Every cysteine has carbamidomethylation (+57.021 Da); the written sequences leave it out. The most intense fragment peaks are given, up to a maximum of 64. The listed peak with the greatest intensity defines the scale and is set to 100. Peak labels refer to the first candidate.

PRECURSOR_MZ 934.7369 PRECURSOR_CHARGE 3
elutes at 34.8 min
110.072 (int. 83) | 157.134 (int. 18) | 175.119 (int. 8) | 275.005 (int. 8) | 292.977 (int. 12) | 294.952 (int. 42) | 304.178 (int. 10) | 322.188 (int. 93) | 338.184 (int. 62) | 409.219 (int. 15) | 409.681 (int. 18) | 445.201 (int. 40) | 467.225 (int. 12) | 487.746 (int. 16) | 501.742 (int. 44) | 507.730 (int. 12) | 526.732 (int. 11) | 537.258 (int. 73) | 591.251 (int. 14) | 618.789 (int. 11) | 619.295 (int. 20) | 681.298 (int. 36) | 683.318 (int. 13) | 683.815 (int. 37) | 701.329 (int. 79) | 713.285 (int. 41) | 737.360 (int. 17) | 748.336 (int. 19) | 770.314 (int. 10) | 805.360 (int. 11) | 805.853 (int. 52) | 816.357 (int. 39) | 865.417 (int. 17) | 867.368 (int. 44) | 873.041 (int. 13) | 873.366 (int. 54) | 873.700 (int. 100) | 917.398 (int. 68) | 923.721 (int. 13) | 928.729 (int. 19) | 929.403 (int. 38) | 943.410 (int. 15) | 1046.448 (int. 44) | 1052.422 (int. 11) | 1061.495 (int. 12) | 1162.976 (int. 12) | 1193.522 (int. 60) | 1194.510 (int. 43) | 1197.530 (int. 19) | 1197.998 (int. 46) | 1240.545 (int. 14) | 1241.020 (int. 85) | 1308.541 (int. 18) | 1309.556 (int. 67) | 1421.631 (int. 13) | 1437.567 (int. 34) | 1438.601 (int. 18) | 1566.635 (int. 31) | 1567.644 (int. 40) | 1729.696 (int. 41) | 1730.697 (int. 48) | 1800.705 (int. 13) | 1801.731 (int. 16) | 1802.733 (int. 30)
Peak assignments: y1 175.12, y2 338.18, y3 467.23, y5 701.33, y6 816.36, y7 917.40, y8 1046.45, y9 1193.52, y10 1308.54, y11 1437.57, y12 1566.64, y13 1729.70, y14 1800.71, y20(2+) 1241.02, y21(2+) 1309.56, y21(3+) 873.37, b3 322.19, b4 409.22, b7 737.36, b8 865.42, b9(2+) 501.74, b10(2+) 537.26, b11(2+) 618.79, b12(2+) 683.32, b14(2+) 805.36, b16(2+) 943.41, b3-H2O 304.18, a2 157.13, precursor-H2O(3+) 928.73, immonium H 110.07, y21(3+) M+1 873.70, y12 M+1 1567.64, y13 M+1 1730.70
Sequence: AIHSAEQQHAYEQ(deam)DFETDYAEYR
Conf.: confident
Modifications: deamidation on Q13
Molecular formula: C122H168N32O45
Theoretical neutral mass: 2801.1841 Da
Precursor error: +1.7 ppm
Bonds covered: 18 of 22
Protein match: RNA polymerase II elongation factor ELL3 (ELL3, Q9HB65)
Location: 293-315
Order taken from the database: A1-I2, A5-Q7, Y19-A20

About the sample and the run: The sample was taken from Homo sapiens. The protein sample was treated with trypsin for digestion. The experiment used HCD for fragmentation.